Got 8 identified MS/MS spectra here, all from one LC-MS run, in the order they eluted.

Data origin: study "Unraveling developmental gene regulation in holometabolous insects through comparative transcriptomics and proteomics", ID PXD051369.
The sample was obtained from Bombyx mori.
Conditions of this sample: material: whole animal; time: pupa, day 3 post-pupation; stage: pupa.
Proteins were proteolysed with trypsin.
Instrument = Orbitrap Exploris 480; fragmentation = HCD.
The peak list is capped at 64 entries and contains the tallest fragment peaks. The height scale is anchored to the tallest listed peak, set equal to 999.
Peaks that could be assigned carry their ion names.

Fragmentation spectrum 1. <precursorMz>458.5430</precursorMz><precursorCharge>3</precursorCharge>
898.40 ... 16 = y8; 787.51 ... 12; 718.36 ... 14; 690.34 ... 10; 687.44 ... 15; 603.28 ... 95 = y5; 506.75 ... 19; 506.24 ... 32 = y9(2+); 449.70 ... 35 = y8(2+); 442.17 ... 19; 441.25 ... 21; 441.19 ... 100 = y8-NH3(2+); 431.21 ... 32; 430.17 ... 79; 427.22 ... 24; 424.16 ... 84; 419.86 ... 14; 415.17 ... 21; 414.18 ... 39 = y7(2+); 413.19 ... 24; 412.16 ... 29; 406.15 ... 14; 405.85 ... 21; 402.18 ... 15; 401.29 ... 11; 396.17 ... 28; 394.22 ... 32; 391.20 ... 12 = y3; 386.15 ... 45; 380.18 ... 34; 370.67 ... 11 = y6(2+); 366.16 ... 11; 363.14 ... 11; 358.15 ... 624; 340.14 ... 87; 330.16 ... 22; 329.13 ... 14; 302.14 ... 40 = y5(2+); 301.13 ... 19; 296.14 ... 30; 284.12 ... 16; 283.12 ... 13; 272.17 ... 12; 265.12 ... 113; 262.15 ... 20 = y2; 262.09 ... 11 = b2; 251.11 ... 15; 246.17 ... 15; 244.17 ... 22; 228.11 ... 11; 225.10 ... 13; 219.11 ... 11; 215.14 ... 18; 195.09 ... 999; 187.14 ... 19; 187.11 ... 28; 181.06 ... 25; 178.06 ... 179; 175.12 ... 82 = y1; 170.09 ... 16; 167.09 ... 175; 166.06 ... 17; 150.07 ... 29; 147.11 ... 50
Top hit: NM[Oxidation]TLASHPDESR, fairly high, 90%
Mods: oxidation on M2 | Formula: C54H88N18O22S | Monoisotopic mass: 1372.6041 Da | Precursor mass error: +2.2 ppm | Observed mass: 1372.607 Da | Order not fixed by the main ion series: N1-M2, P8-D9

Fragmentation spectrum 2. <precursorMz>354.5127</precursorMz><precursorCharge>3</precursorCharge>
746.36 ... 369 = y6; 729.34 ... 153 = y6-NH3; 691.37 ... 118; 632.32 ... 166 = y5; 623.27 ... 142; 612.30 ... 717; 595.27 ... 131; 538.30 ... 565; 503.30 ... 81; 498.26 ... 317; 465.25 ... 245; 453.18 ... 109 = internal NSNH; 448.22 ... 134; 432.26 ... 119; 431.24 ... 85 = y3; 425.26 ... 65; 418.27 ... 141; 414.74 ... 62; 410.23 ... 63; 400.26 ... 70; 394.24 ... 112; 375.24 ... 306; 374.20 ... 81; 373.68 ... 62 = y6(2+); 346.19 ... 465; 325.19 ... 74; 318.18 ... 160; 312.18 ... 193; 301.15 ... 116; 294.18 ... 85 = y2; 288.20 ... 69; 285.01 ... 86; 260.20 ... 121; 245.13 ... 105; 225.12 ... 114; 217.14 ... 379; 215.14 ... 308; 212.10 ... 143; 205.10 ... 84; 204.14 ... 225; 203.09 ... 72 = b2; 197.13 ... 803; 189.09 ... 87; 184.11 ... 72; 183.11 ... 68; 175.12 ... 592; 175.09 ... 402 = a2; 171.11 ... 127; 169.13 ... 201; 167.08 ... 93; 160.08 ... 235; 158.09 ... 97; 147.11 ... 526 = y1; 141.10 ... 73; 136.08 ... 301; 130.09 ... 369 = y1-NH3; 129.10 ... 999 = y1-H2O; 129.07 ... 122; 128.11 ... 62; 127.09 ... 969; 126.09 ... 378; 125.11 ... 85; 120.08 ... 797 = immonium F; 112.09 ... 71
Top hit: AMINSNHFK, high, 99%
Mods: none | Formula: C46H72N14O13S | Monoisotopic mass: 1060.5124 Da | Precursor mass error: +3.6 ppm | Protein's organism: Bombyx mori | Observed mass: 1060.516 Da | Order not fixed by the main ion series: A1-M2, S5-N6

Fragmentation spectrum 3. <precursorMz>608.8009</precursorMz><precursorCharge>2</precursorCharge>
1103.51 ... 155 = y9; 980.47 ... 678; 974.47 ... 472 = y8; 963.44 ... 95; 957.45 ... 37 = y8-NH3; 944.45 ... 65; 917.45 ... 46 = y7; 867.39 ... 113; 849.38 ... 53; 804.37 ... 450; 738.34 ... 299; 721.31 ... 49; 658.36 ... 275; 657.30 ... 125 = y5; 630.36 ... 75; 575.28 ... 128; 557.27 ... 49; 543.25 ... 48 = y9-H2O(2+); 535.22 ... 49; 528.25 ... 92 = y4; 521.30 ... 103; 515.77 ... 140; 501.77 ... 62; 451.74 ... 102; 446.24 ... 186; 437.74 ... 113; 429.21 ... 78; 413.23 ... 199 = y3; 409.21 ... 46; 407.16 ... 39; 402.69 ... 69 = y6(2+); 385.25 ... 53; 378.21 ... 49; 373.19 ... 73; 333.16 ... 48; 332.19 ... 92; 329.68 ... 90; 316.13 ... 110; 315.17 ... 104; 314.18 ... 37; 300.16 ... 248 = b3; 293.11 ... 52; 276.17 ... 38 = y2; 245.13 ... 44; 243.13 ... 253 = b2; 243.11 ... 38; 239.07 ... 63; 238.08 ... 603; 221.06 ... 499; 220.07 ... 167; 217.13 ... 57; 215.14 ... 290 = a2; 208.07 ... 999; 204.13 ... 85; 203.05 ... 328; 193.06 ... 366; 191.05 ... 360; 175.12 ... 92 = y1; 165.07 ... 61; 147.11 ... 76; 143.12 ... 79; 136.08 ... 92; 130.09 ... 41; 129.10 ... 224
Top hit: IEGIFEDHTR, high, 99%
Mods: none | Formula: C53H81N15O18 | Monoisotopic mass: 1215.5884 Da | Precursor mass error: -0.9 ppm | Observed mass: 1215.587 Da | Order not fixed by the main ion series: none

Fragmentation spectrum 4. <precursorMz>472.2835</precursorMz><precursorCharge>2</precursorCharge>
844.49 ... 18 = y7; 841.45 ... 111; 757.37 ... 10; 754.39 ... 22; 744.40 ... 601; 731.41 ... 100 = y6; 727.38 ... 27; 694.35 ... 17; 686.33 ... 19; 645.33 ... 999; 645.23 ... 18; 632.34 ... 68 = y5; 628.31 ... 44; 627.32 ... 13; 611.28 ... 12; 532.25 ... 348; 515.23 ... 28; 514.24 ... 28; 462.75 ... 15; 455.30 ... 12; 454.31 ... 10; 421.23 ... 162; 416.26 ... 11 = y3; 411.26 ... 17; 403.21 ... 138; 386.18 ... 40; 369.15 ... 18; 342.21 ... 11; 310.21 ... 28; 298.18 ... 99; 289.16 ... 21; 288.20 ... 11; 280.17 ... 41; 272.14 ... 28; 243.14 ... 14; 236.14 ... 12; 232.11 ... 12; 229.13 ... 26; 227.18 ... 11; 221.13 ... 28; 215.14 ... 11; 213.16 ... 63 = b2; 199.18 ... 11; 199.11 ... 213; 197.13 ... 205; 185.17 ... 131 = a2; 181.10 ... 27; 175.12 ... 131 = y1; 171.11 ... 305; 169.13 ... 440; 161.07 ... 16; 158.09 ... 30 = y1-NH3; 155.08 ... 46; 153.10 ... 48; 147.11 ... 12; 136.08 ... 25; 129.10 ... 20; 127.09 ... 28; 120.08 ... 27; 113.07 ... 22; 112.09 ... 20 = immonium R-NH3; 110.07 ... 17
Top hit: VLVSELQR, fairly high, 90%
Mods: none | Formula: C41H74N12O13 | Monoisotopic mass: 942.5498 Da | Precursor mass error: +2.8 ppm | Protein's organism: Bombyx mori | Observed mass: 942.552 Da | Order not fixed by the main ion series: S4-E5, L6-Q7

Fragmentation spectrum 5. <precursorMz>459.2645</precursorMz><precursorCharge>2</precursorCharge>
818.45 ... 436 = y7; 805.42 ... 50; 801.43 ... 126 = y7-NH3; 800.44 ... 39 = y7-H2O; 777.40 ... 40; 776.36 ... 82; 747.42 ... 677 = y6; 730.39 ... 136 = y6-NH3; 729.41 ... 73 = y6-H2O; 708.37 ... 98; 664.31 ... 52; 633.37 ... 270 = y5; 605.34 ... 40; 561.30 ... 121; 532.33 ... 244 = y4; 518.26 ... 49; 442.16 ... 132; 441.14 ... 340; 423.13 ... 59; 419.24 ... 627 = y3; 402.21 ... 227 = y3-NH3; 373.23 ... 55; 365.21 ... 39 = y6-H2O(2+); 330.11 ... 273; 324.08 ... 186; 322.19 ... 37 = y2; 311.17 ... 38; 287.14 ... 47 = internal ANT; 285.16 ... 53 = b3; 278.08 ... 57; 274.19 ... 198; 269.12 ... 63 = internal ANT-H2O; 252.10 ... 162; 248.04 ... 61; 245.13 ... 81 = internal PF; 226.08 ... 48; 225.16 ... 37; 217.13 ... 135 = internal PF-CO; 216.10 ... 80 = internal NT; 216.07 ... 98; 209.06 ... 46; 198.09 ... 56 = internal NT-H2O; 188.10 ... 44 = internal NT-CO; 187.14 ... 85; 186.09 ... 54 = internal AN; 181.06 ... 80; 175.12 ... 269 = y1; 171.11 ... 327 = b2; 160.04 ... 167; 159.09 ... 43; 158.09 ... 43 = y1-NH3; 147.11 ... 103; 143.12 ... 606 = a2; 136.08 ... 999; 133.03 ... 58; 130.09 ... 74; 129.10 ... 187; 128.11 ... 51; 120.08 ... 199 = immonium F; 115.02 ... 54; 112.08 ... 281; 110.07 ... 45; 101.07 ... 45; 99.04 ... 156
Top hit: VANTLPFR, high, 99%
Mods: none | Formula: C42H68N12O11 | Monoisotopic mass: 916.5131 Da | Precursor mass error: +1.5 ppm | Protein's organism: Bombyx mori | Observed mass: 916.514 Da | Order not fixed by the main ion series: none

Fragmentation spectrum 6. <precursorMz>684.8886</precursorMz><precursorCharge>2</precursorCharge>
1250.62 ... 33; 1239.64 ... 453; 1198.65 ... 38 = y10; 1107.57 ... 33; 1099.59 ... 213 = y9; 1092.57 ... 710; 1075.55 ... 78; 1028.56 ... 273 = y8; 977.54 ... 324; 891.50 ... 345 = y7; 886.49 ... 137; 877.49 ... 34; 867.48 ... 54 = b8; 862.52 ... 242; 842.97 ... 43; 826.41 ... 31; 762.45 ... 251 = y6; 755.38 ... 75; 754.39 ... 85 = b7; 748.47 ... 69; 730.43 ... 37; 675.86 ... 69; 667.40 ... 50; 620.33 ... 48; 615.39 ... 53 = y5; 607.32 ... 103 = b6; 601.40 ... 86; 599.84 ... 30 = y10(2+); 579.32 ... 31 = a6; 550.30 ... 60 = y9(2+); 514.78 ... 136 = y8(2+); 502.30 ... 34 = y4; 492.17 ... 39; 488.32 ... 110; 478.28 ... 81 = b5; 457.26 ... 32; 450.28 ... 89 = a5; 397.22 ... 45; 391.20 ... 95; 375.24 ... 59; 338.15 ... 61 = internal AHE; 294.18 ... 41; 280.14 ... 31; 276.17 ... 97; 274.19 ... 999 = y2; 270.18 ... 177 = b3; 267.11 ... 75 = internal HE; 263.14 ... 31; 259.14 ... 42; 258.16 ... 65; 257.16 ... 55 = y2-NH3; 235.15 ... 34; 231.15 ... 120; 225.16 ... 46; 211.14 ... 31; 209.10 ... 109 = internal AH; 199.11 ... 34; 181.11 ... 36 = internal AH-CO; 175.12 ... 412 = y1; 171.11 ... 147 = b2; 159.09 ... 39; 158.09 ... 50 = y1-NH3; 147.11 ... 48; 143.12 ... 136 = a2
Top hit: GLVAHEFIIDVR, high, 99%
Mods: none | Formula: C63H101N17O17 | Monoisotopic mass: 1367.7561 Da | Precursor mass error: +4.8 ppm | Protein's organism: Bombyx mori | Observed mass: 1367.763 Da | Order not fixed by the main ion series: G1-L2, I9-D10

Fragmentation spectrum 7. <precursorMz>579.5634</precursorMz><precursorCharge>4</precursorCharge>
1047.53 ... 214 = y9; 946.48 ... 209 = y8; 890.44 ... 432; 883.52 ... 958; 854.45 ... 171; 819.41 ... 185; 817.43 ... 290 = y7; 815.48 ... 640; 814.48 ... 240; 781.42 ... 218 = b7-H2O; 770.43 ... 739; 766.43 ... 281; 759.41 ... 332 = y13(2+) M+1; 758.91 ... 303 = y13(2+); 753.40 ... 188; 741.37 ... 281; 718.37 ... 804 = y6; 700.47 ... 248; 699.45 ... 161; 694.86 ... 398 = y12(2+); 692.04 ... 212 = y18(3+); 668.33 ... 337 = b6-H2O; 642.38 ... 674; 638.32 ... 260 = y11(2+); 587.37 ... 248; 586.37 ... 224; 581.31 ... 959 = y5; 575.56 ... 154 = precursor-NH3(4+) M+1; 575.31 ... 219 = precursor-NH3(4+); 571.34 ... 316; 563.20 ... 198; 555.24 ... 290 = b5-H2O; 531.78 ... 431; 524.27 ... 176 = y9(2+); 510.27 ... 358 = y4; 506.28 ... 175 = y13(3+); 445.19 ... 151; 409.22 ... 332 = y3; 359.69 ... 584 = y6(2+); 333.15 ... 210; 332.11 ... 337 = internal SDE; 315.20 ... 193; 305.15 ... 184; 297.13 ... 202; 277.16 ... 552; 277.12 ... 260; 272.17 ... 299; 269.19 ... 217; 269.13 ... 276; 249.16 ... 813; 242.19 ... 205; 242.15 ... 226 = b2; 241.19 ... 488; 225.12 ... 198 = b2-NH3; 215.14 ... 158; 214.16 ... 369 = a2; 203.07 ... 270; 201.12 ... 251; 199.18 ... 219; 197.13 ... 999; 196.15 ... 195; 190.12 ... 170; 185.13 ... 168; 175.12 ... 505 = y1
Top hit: QLSDEILKLDLTEVHATFSR, high, 99%
Mods: none | Formula: C102H167N27O34 | Monoisotopic mass: 2314.2169 Da | Precursor mass error: +3.3 ppm | Protein's organism: Bombyx mori | Observed mass: 2314.224 Da | Order not fixed by the main ion series: Q1-L2, S3-L7, D10-L11, F18-S19

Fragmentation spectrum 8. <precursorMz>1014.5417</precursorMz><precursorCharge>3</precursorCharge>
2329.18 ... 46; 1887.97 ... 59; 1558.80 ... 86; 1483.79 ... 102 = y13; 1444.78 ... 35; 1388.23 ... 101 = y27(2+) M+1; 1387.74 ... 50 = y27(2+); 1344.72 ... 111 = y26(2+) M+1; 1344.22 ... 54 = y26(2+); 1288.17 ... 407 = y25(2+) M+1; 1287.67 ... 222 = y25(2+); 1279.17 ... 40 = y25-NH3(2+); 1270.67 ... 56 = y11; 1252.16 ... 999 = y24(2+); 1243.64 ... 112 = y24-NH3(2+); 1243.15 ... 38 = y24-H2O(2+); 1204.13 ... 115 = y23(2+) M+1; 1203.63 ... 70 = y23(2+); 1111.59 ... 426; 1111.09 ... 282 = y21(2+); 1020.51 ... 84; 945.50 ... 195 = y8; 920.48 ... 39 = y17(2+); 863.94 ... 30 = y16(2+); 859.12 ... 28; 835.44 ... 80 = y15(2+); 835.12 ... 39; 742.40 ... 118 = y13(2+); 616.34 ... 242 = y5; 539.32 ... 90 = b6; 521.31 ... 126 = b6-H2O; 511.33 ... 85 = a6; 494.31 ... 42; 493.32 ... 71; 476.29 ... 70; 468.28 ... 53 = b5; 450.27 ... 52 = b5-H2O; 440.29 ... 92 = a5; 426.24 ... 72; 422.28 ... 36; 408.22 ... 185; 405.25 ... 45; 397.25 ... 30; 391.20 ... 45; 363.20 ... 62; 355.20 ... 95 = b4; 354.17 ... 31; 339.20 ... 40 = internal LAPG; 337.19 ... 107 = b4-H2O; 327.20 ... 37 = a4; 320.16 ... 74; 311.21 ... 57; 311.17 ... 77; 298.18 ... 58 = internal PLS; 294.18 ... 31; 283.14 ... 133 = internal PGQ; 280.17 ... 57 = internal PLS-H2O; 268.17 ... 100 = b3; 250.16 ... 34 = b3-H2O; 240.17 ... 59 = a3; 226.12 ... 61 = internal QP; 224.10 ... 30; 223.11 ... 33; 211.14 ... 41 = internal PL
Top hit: GPLSLAPGQPANVLGADGRPLDTLDVNLDR, fairly high, 90%
Mods: none | Formula: C131H217N39O44 | Monoisotopic mass: 3040.5942 Da | Precursor mass error: +3.0 ppm | Protein's organism: Bombyx mori | Observed mass: 3040.603 Da | Order not fixed by the main ion series: G1-L3, G8-Q9, P10-V13, A16-D17, G18-R19, P20-D22, T23-D25, V26-R30